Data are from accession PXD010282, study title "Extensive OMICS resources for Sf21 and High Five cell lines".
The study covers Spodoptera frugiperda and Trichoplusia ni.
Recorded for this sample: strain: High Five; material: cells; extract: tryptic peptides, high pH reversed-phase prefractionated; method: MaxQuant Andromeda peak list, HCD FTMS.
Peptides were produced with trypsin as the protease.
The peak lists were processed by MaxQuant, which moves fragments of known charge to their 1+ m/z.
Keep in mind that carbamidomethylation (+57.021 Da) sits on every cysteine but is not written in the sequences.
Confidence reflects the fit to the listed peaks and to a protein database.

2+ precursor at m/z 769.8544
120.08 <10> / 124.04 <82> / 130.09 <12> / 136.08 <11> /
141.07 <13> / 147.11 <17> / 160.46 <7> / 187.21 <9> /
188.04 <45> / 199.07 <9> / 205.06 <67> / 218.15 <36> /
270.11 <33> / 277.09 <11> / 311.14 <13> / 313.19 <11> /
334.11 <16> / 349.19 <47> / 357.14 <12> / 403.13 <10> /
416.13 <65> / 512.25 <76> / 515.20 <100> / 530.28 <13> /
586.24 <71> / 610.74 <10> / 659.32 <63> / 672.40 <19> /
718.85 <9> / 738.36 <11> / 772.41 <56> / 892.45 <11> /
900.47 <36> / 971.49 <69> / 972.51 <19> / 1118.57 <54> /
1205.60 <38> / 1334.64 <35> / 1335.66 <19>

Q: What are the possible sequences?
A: GM(ox)ESFAQLFYMAK
Posterior probability: 0.99

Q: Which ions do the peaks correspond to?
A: 120.08 immonium F, 130.09 y1-NH3+, 136.08 immonium Y, 141.07 b2-CH4SO+, 147.11 y1+, 205.06 b2+, 218.15 y2+, 270.11 b3-CH4SO+, 277.09 int(M(ox)E), 311.14 int(FY), 313.19 int(AQL), 334.11 b3+, 349.19 y3+, 357.14 b4-CH4SO+, 403.13 b4-H2O+, 512.25 y4+, 659.32 y5+, 772.41 y6+, 900.47 y7+, 971.49 y8+, 1118.57 y9+, 1205.60 y10+, 1334.64 y11+

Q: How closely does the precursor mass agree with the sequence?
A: Error -0.2 ppm vs. calculated m/z 769.8545.